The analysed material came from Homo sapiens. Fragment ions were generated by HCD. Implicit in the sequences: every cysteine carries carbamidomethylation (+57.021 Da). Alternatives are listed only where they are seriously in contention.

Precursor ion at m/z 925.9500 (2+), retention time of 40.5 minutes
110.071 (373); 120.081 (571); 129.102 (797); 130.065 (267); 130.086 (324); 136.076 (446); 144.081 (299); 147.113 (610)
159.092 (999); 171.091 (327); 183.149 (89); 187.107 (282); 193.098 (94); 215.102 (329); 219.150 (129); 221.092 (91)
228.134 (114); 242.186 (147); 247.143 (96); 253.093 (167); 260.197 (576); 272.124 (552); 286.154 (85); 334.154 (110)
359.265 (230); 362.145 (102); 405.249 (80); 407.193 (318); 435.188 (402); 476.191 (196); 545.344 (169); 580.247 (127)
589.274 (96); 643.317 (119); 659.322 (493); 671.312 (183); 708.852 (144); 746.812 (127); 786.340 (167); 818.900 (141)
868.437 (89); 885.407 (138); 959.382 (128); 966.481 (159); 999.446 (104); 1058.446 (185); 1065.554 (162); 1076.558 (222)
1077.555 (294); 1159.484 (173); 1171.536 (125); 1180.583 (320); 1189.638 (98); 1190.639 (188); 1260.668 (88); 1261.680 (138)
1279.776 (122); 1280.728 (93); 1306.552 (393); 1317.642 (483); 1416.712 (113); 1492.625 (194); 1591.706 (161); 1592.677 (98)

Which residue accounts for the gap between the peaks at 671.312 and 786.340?
Peak-to-peak difference 115.028; matches aspartate (D), residue mass 115.027.

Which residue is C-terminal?
That is lysine (K).

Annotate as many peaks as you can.
mz,ion
159.092,imm W
129.102,y1-H2O+
147.113,y1+
260.197,y2+
120.081,imm F
272.124,b3+
659.322,y10++
1317.642,y10+
136.076,imm Y
435.188,b4+
1306.552,b11+
110.071,imm H
215.102,b2+
130.086,y1-NH3+
1180.583,y9+
407.193,a4+
187.107,a2+
359.265,y3+
1492.625,b12+
671.312,b6+
1159.484,b10+
545.344,y4+
253.093,internal HD
786.340,b7+
1065.554,y8+
1591.706,b13+
966.481,y7+
242.186,y2-H2O+
708.852,y11++
818.900,y13++
885.407,b8+
746.812,b12++
580.247,b10++
643.317,a6+
1416.712,y11+
334.154,internal FW
999.446,b9+
193.098,internal GY-CO
221.092,internal GY
868.437,y14++
286.154,internal WV

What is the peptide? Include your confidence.
DVGYVHDVNCFWVIK, 99%

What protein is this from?
Cubilin (CUBN, O60494), residues 491 to 505.